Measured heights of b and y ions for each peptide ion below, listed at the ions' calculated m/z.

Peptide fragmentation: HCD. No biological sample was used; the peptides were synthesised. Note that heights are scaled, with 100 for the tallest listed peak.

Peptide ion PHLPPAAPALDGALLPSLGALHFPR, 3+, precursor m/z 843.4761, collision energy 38
mz 175.119 intens 18 y1
mz 235.119 intens 69 b2
mz 272.172 intens 11 y2
mz 348.203 intens 15 b3
mz 391.221 intens 9 b8^2+
mz 419.240 intens 8 y3
mz 426.740 intens 7 b9^2+
mz 540.795 intens 9 b11^2+
mz 547.809 intens 10 y10^2+
mz 556.299 intens 7 y4
mz 569.306 intens 23 b12^2+
mz 604.825 intens 10 b13^2+
mz 613.346 intens 6 b6
mz 684.383 intens 27 b7
mz 740.420 intens 6 y6
mz 797.442 intens 26 y7
mz 852.473 intens 15 b9
mz 910.526 intens 8 y8
mz 997.558 intens 15 y9
mz 1094.611 intens 100 y10
mz 1137.605 intens 5 b12
mz 1207.695 intens 17 y11
mz 1321.726 intens 10 b14
mz 1448.837 intens 7 y14

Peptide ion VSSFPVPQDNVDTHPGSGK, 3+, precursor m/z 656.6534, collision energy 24
mz 147.113 intens 9 y1
mz 187.108 intens 30 b2
mz 274.140 intens 13 b3
mz 421.208 intens 3 b4
mz 445.241 intens 8 y5
mz 582.299 intens 2 y6
mz 617.329 intens 3 b6
mz 676.315 intens 100 y13^2+
mz 683.347 intens 4 y7
mz 725.850 intens 7 y14^2+
mz 774.376 intens 99 y15^2+
mz 798.374 intens 3 y8
mz 847.910 intens 15 y16^2+
mz 891.426 intens 51 y17^2+
mz 1351.624 intens 8 y13

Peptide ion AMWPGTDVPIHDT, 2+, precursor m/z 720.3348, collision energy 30
mz 120.066 intens 10 y1
mz 203.085 intens 12 b2
mz 372.151 intens 26 y3
mz 389.164 intens 10 b3
mz 486.217 intens 5 b4
mz 526.256 intens 60 y10^2+
mz 582.288 intens 86 y5
mz 619.296 intens 28 y11^2+
mz 681.357 intens 20 y6
mz 796.384 intens 5 y7
mz 897.431 intens 7 y8
mz 954.453 intens 19 y9
mz 1051.505 intens 100 y10
mz 1237.585 intens 4 y11

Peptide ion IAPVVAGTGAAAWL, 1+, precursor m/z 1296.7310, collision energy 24
mz 282.181 intens 1 b3
mz 318.181 intens 1 y2
mz 381.250 intens 2 b4
mz 389.218 intens 1 y3
mz 460.255 intens 1 y4
mz 480.318 intens 7 b5
mz 551.355 intens 11 b6
mz 588.314 intens 1 y6
mz 608.377 intens 4 b7
mz 689.362 intens 6 y7
mz 709.424 intens 15 b8
mz 746.383 intens 21 y8
mz 766.446 intens 10 b9
mz 817.420 intens 16 y9
mz 837.483 intens 37 b10
mz 908.520 intens 61 b11
mz 916.489 intens 9 y10
mz 979.557 intens 100 b12
mz 1112.610 intens 38 y12
mz 1165.636 intens 75 b13
mz 1183.647 intens 1 y13

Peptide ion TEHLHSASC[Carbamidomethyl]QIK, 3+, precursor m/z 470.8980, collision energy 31
mz 147.113 intens 40 y1
mz 231.098 intens 33 b2
mz 260.197 intens 15 y2
mz 309.653 intens 29 b5^2+
mz 318.163 intens 4 y5^2+
mz 353.169 intens 35 b6^2+
mz 368.156 intens 20 b3
mz 388.255 intens 5 y3
mz 388.688 intens 14 b7^2+
mz 397.197 intens 5 y7^2+
mz 432.204 intens 11 b8^2+
mz 465.727 intens 28 y8^2+
mz 481.241 intens 11 b4
mz 512.219 intens 13 b9^2+
mz 522.269 intens 22 y9^2+
mz 548.286 intens 19 y4
mz 576.249 intens 18 b10^2+
mz 590.798 intens 100 y10^2+
mz 618.299 intens 15 b5
mz 635.318 intens 75 y5
mz 655.320 intens 30 y11^2+
mz 706.355 intens 42 y6
mz 776.369 intens 7 b7
mz 793.387 intens 53 y7
mz 930.446 intens 37 y8
mz 1023.431 intens 4 b9
mz 1043.530 intens 8 y9
mz 1151.490 intens 4 b10

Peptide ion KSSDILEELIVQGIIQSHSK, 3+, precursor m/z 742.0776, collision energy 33
mz 147.113 intens 6 y1
mz 216.134 intens 3 b2
mz 234.145 intens 9 y2
mz 322.684 intens 2 b6^2+
mz 350.193 intens 5 y6^2+
mz 371.204 intens 12 y3
mz 387.206 intens 4 b7^2+
mz 406.735 intens 2 y7^2+
mz 418.193 intens 4 b4
mz 435.246 intens 6 y8^2+
mz 451.727 intens 18 b8^2+
mz 458.236 intens 25 y4
mz 499.275 intens 9 y9^2+
mz 508.269 intens 17 b9^2+
mz 531.277 intens 16 b5
mz 548.809 intens 10 y10^2+
mz 564.811 intens 8 b10^2+
mz 586.294 intens 23 y5
mz 605.351 intens 4 y11^2+
mz 614.345 intens 3 b11^2+
mz 644.361 intens 15 b6
mz 699.378 intens 46 y6
mz 706.885 intens 8 b13^2+
mz 773.404 intens 15 b7
mz 812.462 intens 17 y7
mz 869.484 intens 100 y8
mz 902.447 intens 67 b8
mz 997.543 intens 49 y9
mz 1015.531 intens 94 b9
mz 1048.565 intens 2 y19^2+
mz 1096.611 intens 44 y10
mz 1128.615 intens 55 b10
mz 1209.695 intens 10 y11
mz 1227.683 intens 15 b11
mz 1412.763 intens 5 b13

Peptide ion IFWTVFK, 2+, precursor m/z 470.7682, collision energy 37
mz 147.113 intens 35 y1
mz 261.160 intens 8 b2
mz 294.181 intens 100 y2
mz 393.250 intens 36 y3
mz 494.297 intens 36 y4
mz 680.377 intens 39 y5
mz 827.445 intens 19 y6

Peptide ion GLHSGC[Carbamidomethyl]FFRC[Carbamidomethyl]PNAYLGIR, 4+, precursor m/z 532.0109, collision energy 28
mz 171.113 intens 2 b2
mz 175.119 intens 10 y1
mz 229.658 intens 7 y4^2+
mz 288.203 intens 4 y2
mz 306.632 intens 4 b6^2+
mz 308.172 intens 10 b3
mz 311.190 intens 4 y5^2+
mz 345.224 intens 89 y3
mz 380.166 intens 5 b7^2+
mz 395.204 intens 4 b4
mz 408.180 intens 3 b10^3+
mz 452.225 intens 2 b5
mz 453.700 intens 2 b8^2+
mz 458.309 intens 100 y4
mz 478.545 intens 7 b12^3+
mz 502.224 intens 16 b13^3+
mz 531.751 intens 8 b9^2+
mz 532.271 intens 8 y9^2+
mz 610.322 intens 3 y10^2+
mz 611.766 intens 25 b10^2+
mz 612.256 intens 23 b6
mz 621.372 intens 32 y5
mz 652.310 intens 1 y16^3+
mz 660.292 intens 1 b11^2+
mz 683.856 intens 6 y11^2+
mz 692.409 intens 13 y6
mz 717.314 intens 45 b12^2+
mz 752.832 intens 57 b13^2+
mz 757.390 intens 3 y12^2+
mz 759.324 intens 6 b7
mz 806.452 intens 1 y7
mz 834.364 intens 10 b14^2+
mz 906.393 intens 2 b8
mz 1062.494 intens 1 b9
mz 1222.524 intens 1 b10